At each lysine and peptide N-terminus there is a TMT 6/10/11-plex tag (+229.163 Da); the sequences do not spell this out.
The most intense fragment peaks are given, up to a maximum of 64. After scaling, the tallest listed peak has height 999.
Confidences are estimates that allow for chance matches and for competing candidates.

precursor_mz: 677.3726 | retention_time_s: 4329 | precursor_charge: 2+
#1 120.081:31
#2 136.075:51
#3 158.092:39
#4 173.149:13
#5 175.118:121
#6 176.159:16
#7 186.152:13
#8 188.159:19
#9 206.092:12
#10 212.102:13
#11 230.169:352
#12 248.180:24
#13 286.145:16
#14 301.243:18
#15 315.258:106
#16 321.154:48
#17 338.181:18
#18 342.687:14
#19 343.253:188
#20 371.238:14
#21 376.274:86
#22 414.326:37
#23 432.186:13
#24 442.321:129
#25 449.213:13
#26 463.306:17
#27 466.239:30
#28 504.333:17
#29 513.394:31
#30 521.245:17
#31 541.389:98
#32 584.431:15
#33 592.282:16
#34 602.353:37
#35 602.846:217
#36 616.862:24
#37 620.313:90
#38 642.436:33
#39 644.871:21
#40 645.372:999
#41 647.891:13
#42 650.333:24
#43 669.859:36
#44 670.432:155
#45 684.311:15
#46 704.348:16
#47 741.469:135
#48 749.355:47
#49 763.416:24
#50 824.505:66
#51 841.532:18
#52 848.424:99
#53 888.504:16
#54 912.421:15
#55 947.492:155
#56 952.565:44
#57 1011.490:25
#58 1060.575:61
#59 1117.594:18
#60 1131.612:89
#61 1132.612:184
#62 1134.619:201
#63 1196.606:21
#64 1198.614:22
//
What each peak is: y(1) +R at 175.118, y(2) +Y at 338.181, y(3) +Q at 466.239, y(5) +AM[+15.9949] at 684.311, y(7) +VE at 912.421, y(8) +V at 1011.490, b(1) +L at 343.253, b(2) +V at 442.321, b(3) +V at 541.389, b(4) +E at 670.432, b(5) +A at 741.469, b(6) +M[+15.9949] at 888.504, y(1)-NH3 at 158.092, y(2)-NH3 at 321.154, y(3)-NH3 at 449.213, y(5)-CH4SO at 620.313, y(6)-CH4SO at 749.355, y(7)-CH4SO at 848.424, y(8)-CH4SO at 947.492, b(6)-CH4SO at 824.505, b(7)-CH4SO at 952.565, a(1) at 315.258, a(2) at 414.326, a(3) at 513.394, a(4) at 642.436, precursor-CH4SO(2+) at 645.372, imm Y at 136.075, whole tag at 230.169
Peptide call: LVVEAM[+15.9949]QYR
Estimated probability: 99%
Precursor mass error: -1.4 ppm
Matched intensity: 69%
Bonds covered: 8 of 8
Species: Drosophila melanogaster
Observed mass: 1352.731 Da
Order taken from the database: none

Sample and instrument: The sample originates from Drosophila melanogaster. Sample details: run type: fraction series; strain: w1118; material: thorax (skeletal muscle), male; mixed conditions: age 1 week and 8 weeks; fraction: 5. The proteins underwent trypsin digestion. The spectra come from Orbitrap Fusion, and fragmentation was by HCD.